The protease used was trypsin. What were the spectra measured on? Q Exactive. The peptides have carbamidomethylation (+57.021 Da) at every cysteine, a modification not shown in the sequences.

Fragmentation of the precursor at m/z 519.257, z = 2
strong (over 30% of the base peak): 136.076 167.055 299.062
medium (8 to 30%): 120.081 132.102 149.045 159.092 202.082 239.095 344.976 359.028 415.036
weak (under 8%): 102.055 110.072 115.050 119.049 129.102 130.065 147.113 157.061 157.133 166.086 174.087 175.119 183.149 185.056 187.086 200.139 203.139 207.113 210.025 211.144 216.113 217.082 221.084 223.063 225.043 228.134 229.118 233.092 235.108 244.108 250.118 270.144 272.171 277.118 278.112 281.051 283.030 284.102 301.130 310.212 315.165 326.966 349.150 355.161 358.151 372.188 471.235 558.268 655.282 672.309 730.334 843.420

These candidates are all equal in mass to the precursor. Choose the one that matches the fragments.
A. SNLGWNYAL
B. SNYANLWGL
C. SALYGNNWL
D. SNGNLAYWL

A, SNLGWNYAL. The counts of b and y ions that match are 7 for A, 2 for B, 1 for C and 2 for D.

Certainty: almost certain
Interpreted peaks:
132.102: y1
136.076: imm. Y
159.092: imm. W
174.087: a2
185.056: b2-NH3
202.082: b2
203.139: y2
315.165: b3
349.150: int NYA
355.161: b4-NH3
358.151: int GWN
372.188: b4
471.235: int NLGW
558.268: b5
655.282: b6-NH3
672.309: b6